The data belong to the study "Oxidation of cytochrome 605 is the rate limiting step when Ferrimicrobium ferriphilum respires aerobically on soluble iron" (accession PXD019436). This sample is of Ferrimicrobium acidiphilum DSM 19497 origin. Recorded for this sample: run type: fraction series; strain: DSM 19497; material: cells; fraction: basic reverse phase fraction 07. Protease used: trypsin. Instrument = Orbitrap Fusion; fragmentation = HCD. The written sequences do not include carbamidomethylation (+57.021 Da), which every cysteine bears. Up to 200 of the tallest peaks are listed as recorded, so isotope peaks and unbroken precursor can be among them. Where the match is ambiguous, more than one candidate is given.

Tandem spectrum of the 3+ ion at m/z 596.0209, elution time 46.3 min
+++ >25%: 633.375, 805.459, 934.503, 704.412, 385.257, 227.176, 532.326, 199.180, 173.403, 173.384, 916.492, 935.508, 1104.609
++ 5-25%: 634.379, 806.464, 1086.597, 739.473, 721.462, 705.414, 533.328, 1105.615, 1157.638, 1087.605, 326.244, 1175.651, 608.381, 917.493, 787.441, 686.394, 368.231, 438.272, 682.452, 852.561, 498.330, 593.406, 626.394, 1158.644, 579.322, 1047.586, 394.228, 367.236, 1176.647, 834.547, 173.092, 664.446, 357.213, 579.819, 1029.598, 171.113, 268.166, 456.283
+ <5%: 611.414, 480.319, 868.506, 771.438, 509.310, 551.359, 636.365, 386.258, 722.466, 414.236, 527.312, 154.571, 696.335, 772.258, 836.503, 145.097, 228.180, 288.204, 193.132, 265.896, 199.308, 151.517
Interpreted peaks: 145.097 internal-AT-CO, 171.113 internal-VA, 173.092 internal-AT, 193.132 y3++, 199.180 a2, 227.176 b2, 228.180 b2 13C, 288.204 y2, 326.244 b3, 357.213 internal-ATLA, 368.231 y3-NH3, 385.257 y3, 386.258 y3 13C, 394.228 y7-H2O++, 480.319 b5-H2O, 498.330 b5, 532.326 y4, 533.328 y4 13C, 579.322 y11-H2O++, 579.819 y11-H2O++ 13C, 593.406 b6-H2O, 611.414 b6, 633.375 y5, 634.379 y5 13C, 664.446 b7-H2O, 682.452 b7, 686.394 y6-H2O, 704.412 y6, 705.414 y6 13C, 721.462 b8-H2O, 722.466 b8-H2O 13C, 739.473 b8, 771.438 y15-H2O++, 787.441 y7-H2O, 805.459 y7, 806.464 y7 13C, 834.547 b9-H2O, 852.561 b9, 916.492 y8-H2O, 917.493 y8-H2O 13C, 934.503 y8, 935.508 y8 13C, 1047.586 y9, 1086.597 y10-H2O, 1087.605 y10-H2O 13C, 1104.609 y10, 1105.615 y10 13C, 1157.638 y11-H2O, 1158.644 y11-H2O 13C, 1175.651 y11, 1176.647 y11 13C
Candidates:
* LLVATLAGIETATFPLR: 0.99
Elemental formula: C83H140N20O23
Calculated monoisotopic mass: 1785.0400 Da
Precursor error: +0.5 ppm
Matched intensity: 84%
Bond coverage: 13 of 16
Taxon: Ferrimicrobium acidiphilum
Stretches of unproven order: A4-T5, L16-R17